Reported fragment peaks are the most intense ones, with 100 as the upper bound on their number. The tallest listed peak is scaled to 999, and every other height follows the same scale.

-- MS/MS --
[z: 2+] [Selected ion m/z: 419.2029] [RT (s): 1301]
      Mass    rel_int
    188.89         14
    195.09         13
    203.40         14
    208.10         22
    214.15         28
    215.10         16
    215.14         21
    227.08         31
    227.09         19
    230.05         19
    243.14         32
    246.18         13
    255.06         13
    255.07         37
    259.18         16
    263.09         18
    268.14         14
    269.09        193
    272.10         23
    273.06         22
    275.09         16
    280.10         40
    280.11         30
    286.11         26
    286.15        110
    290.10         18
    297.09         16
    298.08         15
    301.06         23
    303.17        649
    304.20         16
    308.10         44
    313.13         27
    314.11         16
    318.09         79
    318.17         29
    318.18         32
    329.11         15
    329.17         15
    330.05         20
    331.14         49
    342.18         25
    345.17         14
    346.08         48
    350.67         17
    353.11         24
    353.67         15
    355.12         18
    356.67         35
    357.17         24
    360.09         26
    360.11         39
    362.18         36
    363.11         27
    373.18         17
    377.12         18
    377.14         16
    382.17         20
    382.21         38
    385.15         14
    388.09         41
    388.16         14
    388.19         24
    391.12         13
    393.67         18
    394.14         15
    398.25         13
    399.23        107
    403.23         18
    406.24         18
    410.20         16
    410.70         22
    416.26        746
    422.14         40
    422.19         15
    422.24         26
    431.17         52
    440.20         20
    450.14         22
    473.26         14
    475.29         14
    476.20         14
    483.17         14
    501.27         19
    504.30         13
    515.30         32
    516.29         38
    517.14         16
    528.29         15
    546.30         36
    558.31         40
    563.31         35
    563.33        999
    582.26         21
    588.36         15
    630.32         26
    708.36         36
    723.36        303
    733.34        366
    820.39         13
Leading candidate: NC(cam)FIGAR (0.95)
Mods: carbamidomethylation on C2
Molecular formula: C35H56N12O10S
Backbone bonds with an ion: 4 of 6
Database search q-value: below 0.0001
Protein match: 2,3,4,5-tetrahydropyridine-2,6-dicarboxylate N-succinyltransferase (dapD, Q9ABE7)
Residues: 185-191
Taxon: Caulobacter vibrioides
Specificity: one end was not made by the enzyme
Order not fixed by the main ion series: G5-R7
Peak identities: 286.15 [y3-NH3] | 303.17 [y3] | 308.10 [internal-C(cam)F] | 318.18 [internal-FIG] | 353.67 [y6-NH3++] | 362.18 [y6++] | 398.25 [y4-H2O] | 399.23 [y4-NH3] | 410.20 [prec-H2O++] | 416.26 [y4] | 422.14 [b3] | 546.30 [y5-NH3] | 563.33 [y5] | 723.36 [y6]

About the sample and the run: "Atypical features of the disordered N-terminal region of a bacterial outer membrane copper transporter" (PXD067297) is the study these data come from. Organism of origin: Caulobacter vibrioides NA1000. The digesting enzyme was trypsin. Analysis was carried out on timsTOF Pro.